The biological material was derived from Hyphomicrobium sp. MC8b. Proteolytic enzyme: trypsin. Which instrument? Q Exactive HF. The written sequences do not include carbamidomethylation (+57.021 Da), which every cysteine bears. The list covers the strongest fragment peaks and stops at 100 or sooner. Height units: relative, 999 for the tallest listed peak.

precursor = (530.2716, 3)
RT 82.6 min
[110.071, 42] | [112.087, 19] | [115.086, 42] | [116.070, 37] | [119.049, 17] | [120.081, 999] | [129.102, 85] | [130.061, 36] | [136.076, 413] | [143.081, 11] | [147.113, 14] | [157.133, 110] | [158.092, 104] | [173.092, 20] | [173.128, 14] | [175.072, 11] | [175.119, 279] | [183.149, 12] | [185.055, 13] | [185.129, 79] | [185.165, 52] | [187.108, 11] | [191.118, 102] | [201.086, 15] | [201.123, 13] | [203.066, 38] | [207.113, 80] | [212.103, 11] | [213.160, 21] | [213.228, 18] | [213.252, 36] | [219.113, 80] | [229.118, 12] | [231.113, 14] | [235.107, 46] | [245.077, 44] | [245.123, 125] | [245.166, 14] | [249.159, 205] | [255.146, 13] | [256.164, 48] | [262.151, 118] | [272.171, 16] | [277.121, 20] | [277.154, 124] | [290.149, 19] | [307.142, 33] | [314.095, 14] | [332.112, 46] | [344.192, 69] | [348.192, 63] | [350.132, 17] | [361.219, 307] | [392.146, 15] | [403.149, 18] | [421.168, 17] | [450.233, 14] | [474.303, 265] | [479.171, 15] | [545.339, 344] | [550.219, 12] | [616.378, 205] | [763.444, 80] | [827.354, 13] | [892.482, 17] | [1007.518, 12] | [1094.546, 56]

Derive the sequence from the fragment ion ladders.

Charge 3+ and m/z 530.2716 put the neutral mass of the precursor at 1587.793 Da.

y ions read from the C-terminal end; the starting point is water plus a proton (19.018):
y1 175.119: +156.101 = R
y2 262.151: +87.032 = S
y3 361.219: +99.068 = V
y4 474.303: +113.084 = L/I
y5 545.339: +71.036 = A
y6 616.378: +71.039 = A
y7 763.444: +147.066 = F
y8 892.482: +129.038 = E
y9 1007.518: +115.036 = D
y10 1094.546: +87.028 = S
MH+ - last y ion: 494.25 = a gap, left open

b series, read from the N-terminus, beginning at a proton (1.007):
b2 277.154: +276.147 = perhaps L/I + Y (order unknown)
b3 348.192: +71.038 = A

Across the two ladders, b 348.192 to the complement of y 1094.546: 147.07 = F

The steps fix [276.147 Da]AFSDEFAALVSR, where a mass stands for residues that they leave open. I and L are not distinguished.

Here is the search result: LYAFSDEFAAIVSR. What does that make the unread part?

- LY: calculated 276.147, observed 276.147
Its calculated mass is 1587.793 Da, and the precursor gives 1587.793.

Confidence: very high
Peaks accounted for: y1 175.119; y2 262.151; y3 361.219; y4 474.303; y5 545.339; y6 616.378; y7 763.444; y8 892.482; y9 1007.518; y10 1094.546; b2 277.154; b3 348.192; y1-NH3 158.092; y2-NH3 245.123; y3-NH3 344.192; a2 249.159; internal AA-CO 115.086; internal AA 143.081; internal AI-CO 157.133; internal SD-CO 175.072; internal SD-H2O 185.055; internal AI 185.129; internal IV-CO 185.165; internal VS 187.108; internal AF-CO 191.118; internal SD 203.066; internal YA-CO 207.113; internal IV 213.160; internal AF 219.113; internal YA 235.107; internal DE 245.077; internal AAI 256.164; internal FAA 290.149; internal FSD 350.132; internal DEF 392.146; internal AFSD 421.168; immonium R-NH3 112.087; immonium F 120.081; immonium Y 136.076